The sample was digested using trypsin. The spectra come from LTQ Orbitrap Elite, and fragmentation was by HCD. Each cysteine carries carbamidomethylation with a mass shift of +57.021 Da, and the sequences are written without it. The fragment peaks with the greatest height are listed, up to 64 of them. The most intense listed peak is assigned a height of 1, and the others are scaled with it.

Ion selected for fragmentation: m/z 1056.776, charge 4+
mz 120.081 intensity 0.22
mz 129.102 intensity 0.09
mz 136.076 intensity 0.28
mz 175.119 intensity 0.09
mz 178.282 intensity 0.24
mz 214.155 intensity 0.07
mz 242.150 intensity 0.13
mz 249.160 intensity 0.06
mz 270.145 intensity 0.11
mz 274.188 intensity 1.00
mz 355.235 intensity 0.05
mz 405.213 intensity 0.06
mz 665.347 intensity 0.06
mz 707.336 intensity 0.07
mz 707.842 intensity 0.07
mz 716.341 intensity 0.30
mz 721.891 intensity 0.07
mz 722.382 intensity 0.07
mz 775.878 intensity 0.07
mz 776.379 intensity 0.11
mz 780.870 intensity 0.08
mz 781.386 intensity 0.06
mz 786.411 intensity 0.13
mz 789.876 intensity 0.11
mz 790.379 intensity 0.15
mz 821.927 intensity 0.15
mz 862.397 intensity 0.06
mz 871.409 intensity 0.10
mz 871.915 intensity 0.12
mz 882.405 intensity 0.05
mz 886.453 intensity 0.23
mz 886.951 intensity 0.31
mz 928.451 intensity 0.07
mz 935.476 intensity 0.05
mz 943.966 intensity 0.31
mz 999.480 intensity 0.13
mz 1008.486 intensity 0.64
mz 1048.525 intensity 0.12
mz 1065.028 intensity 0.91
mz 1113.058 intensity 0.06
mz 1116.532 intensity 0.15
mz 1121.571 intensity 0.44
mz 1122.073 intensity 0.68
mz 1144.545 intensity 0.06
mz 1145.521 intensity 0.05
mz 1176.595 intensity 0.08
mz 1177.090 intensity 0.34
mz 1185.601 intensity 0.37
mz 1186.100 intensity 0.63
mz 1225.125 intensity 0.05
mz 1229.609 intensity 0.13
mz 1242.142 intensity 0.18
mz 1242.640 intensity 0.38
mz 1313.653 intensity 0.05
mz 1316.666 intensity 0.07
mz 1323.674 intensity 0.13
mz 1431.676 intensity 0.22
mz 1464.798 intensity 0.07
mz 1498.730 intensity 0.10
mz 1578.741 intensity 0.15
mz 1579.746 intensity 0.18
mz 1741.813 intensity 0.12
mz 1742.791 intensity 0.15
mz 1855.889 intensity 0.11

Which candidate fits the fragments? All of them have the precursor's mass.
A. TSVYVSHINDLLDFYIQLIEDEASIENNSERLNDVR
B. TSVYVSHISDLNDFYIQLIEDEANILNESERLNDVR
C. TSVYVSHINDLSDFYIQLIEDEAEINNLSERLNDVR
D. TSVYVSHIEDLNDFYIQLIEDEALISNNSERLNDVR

Option C, TSVYVSHINDLSDFYIQLIEDEAEINNLSERLNDVR. Matches (b and y ions) = 4 for A, 20 for B, 23 for C and 2 for D.

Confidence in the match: high
Peaks accounted for:
- y1, 175.12
- y2, 274.19
- y11++, 665.35
- y12++, 721.89
- y13++, 786.41
- y14++, 821.93
- y15++, 886.45
- y16++, 943.97
- y17++, 1008.49
- y18++, 1065.03
- y19++, 1121.57
- y20++, 1185.60
- y21++, 1242.14
- y22++, 1323.67
- b10, 1116.53
- b11, 1229.61
- b13, 1431.68
- b13++, 716.34
- b14, 1578.74
- b14++, 789.88
- b15, 1741.81
- b15++, 871.41
- b18++, 1048.53
- y17-H2O++, 999.48
- y19-NH3++, 1113.06
- y20-H2O++, 1176.60
- y20-NH3++, 1177.09
- b3-H2O, 270.15
- b13-H2O++, 707.34
- b14-H2O++, 780.87
- b15-H2O++, 862.40
- int(IQ-CO), 214.16
- int(IQ), 242.15
- int(IQL), 355.24
- int(YIQ), 405.21
- immonium F, 120.08
- immonium Y, 136.08
- b13-H2O++ isotope, 707.84
- b14++ isotope, 790.38
- b15++ isotope, 871.92
- y15++ isotope, 886.95
- y19++ isotope, 1122.07
- y20++ isotope, 1186.10
- y21++ isotope, 1242.64
- b14 isotope, 1579.75